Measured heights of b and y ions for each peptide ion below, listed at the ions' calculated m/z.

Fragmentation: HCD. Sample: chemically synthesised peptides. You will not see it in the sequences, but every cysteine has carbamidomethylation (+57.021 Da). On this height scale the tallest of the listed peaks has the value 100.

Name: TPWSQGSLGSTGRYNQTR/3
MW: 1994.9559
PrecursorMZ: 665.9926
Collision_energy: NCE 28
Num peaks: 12
175.119 3 y1+
199.108 14 b2+
385.187 9 b3+
472.219 6 b4+
570.281 11 y10++
626.823 6 y11++
670.339 10 y12++
698.850 52 y13++
762.879 41 y14++
806.395 100 y15++
899.435 65 y16++
947.961 4 y17++

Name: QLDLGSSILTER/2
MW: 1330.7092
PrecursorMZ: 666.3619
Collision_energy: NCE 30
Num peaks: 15
175.119 9 y1+
242.150 11 b2+
357.177 13 b3+
405.209 12 y3+
470.261 2 b4+
488.277 1 y9++
518.293 17 y4+
527.282 1 b5+
631.377 10 y5+
718.409 20 y6+
805.441 27 y7+
862.463 100 y8+
975.547 27 y9+
1090.574 62 y10+
1203.658 5 y11+

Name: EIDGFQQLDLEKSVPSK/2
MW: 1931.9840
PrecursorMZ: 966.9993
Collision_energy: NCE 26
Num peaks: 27
147.113 9 y1+
234.145 4 y2+
243.134 3 b2+
331.198 100 y3+
415.182 3 b4+
430.266 6 y4+
517.298 3 y5+
562.251 3 b5+
645.393 10 y6+
686.378 4 y12++
690.309 3 b6+
774.436 7 y7+
788.422 21 y14++
818.368 6 b7+
845.936 16 y15++
887.520 13 y8+
902.478 3 y16++
931.452 4 b8+
1002.547 13 y9+
1046.479 7 b9+
1115.631 15 y10+
1243.689 10 y11+
1288.606 3 b11+
1371.748 9 y12+
1503.733 4 b13+
1575.838 3 y14+
1602.801 22 b14+

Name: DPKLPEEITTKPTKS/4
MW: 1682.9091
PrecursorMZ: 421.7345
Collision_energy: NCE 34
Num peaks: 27
106.050 37 y1+
213.087 15 b2+
216.626 23 y4++
234.145 35 y2+
276.163 5 b5++
280.674 7 y5++
331.198 17 y6++
335.193 13 y3+
340.684 7 b6++
341.182 42 b3+
381.721 65 y7++
410.891 12 y11+++
432.245 100 y4+
438.263 23 y8++
454.266 90 b4+
502.785 7 y9++
551.319 10 b5+
560.340 20 y5+
567.306 5 y10++
615.832 12 y11++
661.388 18 y6+
672.374 3 y12++
680.361 7 b6+
762.436 28 y7+
809.404 5 b7+
875.520 3 y8+
1004.562 2 y9+

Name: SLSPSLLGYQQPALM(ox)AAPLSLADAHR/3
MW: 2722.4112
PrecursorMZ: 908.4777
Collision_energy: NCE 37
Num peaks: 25
175.119 15 y1+
201.123 21 b2+
288.155 8 b3+
312.178 4 y2+
383.215 39 y3+
385.208 6 b4+
490.270 6 y9++
498.242 6 y4+
569.279 11 y5+
585.324 4 b6+
682.363 8 y6+
691.366 2 y13++
698.408 3 b7+
769.395 22 y7+
775.411 3 y15++
882.479 9 y8+
918.493 2 b9+
979.532 100 y9+
1050.569 16 y10+
1121.606 19 y11+
1174.610 2 b11+
1268.642 4 y12+
1381.726 2 y13+
1452.763 1 y14+
1549.816 5 y15+

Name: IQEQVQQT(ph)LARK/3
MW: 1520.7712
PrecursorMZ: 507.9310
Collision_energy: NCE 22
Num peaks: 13
147.113 6 y1+
242.150 35 b2+
244.171 1 y4++
371.193 4 b3+
374.251 3 y3+
398.707 2 y6++
487.335 2 y4+
512.271 8 y8++
576.300 9 y9++
598.320 2 b5+
640.822 100 y10++
668.349 2 y5+
704.851 39 y11++

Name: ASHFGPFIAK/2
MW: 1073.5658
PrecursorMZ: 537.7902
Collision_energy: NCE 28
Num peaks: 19
147.113 26 y1+
159.076 2 b2+
218.150 30 y2+
296.135 40 b3+
331.234 6 y3+
372.677 2 b7++
429.219 2 b8++
443.204 15 b4+
458.756 100 y8++
478.302 1 y4+
500.225 9 b5+
502.272 27 y9++
575.355 10 y5+
632.377 53 y6+
744.346 25 b7+
779.445 69 y7+
857.430 23 b8+
916.504 6 y8+
928.468 16 b9+

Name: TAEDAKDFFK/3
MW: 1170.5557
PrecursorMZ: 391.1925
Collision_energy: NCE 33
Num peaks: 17
147.113 72 y1+
173.092 100 b2+
294.181 47 y2+
302.135 4 b3+
342.689 9 y5++
378.208 25 y6++
417.162 3 b4+
435.721 18 y7++
441.250 36 y3+
500.243 10 y8++
535.761 12 y9++
556.277 66 y4+
684.372 31 y5+
731.321 2 b7+
755.409 25 y6+
870.436 34 y7+
999.478 4 y8+